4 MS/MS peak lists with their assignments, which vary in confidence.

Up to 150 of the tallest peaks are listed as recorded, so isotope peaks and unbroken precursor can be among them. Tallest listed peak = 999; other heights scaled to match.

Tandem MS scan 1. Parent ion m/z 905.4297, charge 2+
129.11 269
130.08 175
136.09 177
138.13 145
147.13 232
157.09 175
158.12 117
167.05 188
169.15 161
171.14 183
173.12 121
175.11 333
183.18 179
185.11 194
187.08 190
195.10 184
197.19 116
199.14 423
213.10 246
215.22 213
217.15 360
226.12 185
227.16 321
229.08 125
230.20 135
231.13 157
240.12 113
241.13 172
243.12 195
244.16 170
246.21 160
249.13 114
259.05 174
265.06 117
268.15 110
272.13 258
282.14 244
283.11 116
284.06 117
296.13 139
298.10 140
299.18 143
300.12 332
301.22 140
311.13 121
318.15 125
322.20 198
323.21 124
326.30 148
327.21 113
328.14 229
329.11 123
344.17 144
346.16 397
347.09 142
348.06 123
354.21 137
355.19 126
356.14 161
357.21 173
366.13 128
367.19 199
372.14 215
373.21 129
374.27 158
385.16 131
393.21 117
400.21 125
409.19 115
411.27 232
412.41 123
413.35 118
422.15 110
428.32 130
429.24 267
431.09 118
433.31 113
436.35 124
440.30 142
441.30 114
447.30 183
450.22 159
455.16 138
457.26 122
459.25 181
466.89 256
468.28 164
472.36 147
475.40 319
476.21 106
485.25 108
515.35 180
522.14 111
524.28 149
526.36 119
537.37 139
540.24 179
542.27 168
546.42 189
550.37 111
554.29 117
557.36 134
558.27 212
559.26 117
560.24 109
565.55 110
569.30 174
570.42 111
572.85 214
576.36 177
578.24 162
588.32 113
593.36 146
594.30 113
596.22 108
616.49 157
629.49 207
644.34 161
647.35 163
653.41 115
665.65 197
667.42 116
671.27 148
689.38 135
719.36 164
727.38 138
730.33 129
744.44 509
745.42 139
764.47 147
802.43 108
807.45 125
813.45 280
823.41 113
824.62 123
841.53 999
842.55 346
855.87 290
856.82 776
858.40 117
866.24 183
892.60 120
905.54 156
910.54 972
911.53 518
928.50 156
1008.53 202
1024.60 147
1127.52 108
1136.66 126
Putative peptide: ETSEELLPS(ph)PTATQVK
Confidence: 0.99
Chemical formula: C74H125N18O32P; Calculated mass: 1808.8445 Da; Bonds covered: 13 of 15; Taxon: Mus musculus
Annotation:
y_1	147.13
b_2-H2O	213.10
b_2	231.13
y_2	246.21
b_3-H2O	300.12
b_3	318.15
y_3	374.27
b_4-H2O	429.24
b_4	447.30
y_4	475.40
y_4 M+1	476.21
y_5	546.42
b_5-H2O	558.27
b_5	576.36
y_6	647.35
b_6-H2O	671.27
b_6	689.38
y_7	744.44
y_7 M+1	745.42
b_7	802.43
y_8-H3PO4	813.45
precursor-H3PO4²⁺	856.82
y_9-H3PO4	910.54
y_9	1008.53
y_11-H3PO4	1136.66

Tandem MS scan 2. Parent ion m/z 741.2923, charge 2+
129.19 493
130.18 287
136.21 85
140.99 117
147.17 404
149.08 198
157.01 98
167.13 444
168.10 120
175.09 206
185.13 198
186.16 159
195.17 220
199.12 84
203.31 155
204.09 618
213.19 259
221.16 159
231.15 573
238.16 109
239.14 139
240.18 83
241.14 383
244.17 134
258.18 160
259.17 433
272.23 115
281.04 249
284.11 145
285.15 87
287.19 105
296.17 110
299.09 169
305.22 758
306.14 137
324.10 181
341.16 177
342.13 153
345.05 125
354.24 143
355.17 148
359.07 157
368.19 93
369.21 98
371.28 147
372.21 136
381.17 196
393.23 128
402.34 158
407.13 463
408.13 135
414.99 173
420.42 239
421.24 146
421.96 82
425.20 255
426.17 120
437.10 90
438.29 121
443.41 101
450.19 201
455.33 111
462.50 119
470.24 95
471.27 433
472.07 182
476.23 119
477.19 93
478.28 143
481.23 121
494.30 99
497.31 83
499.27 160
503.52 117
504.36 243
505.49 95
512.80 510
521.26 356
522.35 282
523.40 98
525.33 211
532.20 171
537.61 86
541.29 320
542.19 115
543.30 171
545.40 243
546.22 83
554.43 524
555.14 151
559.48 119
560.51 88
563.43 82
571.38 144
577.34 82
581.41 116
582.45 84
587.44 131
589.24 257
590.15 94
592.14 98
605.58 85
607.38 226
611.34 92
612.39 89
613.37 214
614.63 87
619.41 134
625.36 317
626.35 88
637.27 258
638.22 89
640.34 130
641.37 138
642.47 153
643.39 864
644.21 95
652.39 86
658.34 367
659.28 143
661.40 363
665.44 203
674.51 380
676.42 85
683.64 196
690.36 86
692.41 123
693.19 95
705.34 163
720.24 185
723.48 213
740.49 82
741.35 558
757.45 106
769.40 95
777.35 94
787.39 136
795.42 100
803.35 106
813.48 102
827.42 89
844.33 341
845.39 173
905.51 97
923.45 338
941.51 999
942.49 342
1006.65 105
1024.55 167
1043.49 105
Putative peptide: EETT(ph)PGEHTDTGK
Confidence: 0.95
Chemical formula: C56H89N16O29P; Calculated mass: 1480.5719 Da; Bonds covered: 9 of 12; Taxon: Mus musculus
Annotation:
y_1-H2O	129.19
y_1	147.17
y_2	204.09
a_2	231.15
b_2-H2O	241.14
b_2	259.17
y_3	305.22
y_9²⁺	471.27
y_10-H3PO4²⁺	512.80
y_5	521.26
b_4	541.29
b_4 M+1	542.19
b_5	638.22
y_6	658.34
y_6 M+1	659.28
y_7	787.39
y_8	844.33
y_8 M+1	845.39
y_9	941.51
y_9 M+1	942.49
y_10-H3PO4	1024.55

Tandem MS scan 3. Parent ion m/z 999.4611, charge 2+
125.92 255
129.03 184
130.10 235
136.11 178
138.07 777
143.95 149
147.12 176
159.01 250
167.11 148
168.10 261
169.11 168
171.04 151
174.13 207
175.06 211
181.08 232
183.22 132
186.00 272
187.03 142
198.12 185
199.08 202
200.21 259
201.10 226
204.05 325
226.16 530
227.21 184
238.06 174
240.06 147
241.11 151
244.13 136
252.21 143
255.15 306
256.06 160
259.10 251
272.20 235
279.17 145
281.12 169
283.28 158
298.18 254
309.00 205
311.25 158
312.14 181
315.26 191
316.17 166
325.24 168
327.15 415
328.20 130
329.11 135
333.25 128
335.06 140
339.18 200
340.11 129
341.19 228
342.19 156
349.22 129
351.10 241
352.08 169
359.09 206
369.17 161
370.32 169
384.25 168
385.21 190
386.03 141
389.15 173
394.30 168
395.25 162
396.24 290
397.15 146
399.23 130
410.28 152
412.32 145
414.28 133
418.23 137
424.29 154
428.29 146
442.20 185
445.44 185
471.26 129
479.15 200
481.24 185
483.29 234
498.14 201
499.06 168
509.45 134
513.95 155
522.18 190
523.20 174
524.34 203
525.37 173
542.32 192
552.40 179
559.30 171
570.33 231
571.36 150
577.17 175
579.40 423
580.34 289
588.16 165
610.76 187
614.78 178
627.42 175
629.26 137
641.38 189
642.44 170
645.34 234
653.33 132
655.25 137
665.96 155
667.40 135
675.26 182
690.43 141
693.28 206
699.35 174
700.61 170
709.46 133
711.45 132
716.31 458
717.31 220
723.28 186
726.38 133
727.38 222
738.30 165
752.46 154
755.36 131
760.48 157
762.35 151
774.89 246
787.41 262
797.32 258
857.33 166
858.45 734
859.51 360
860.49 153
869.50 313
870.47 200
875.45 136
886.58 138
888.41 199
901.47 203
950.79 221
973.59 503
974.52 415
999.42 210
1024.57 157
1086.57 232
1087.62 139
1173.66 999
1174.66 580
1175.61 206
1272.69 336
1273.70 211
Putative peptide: unknown

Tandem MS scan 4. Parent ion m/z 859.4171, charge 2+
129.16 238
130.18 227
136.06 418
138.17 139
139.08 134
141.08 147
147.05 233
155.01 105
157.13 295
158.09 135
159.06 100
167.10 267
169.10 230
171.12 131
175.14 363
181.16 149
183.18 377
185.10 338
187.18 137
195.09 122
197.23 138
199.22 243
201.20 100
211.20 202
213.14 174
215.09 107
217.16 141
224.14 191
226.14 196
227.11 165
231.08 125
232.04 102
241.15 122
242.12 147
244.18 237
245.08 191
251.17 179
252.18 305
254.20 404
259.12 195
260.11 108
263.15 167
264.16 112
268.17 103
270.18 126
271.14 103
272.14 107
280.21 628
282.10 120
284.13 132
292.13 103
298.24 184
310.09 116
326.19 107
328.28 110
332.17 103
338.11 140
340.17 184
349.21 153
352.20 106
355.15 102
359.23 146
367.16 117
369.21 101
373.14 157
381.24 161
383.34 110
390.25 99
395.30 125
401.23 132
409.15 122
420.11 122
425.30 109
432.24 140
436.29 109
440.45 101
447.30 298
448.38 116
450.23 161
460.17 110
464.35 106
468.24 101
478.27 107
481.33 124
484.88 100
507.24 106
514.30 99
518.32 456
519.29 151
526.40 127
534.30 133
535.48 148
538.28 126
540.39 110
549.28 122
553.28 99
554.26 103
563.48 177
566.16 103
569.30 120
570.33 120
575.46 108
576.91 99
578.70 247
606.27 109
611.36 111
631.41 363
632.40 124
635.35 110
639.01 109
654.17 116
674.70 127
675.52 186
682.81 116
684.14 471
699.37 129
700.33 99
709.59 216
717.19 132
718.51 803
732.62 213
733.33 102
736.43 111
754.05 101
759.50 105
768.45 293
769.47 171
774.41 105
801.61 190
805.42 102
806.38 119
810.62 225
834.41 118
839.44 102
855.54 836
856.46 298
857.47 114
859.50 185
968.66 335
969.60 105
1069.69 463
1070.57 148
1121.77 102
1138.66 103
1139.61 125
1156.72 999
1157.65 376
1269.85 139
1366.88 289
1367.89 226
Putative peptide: SPS(ph)PISTLSHLAGSAGR
Confidence: 0.95
Chemical formula: C69H117N22O27P; Calculated mass: 1716.8196 Da; Bonds covered: 13 of 16; Taxon: Mus musculus
Annotation:
a_2 or y_1-H2O	157.13
b_2-H2O	167.10
y_1	175.14
b_2	185.10
b_3-H3PO4	254.20
b_3	352.20
y_4	390.25
y_5	447.30
y_5 M+1	448.38
b_5-H3PO4	464.35
y_6	518.32
y_6 M+1	519.29
a_5	534.30
y_7	631.41
y_7 M+1	632.40
y_14²⁺	684.14
y_15-H3PO4²⁺	718.51
y_8	768.45
y_8 M+1	769.47
precursor-H3PO4²⁺	810.62
y_9	855.54
y_9 M+1	856.46
y_10	968.66
y_10 M+1	969.60
y_11	1069.69
y_11 M+1	1070.57
y_12-H2O	1138.66
y_12-NH3	1139.61
y_12	1156.72
y_12 M+1	1157.65
y_13	1269.85
y_14	1366.88
y_14 M+1	1367.89

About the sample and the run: The sample was sourced from Mus musculus. What were the spectra measured on? Orbitrap Fusion Lumos. Fragments were measured at unit resolution, so match them within 0.5 m/z.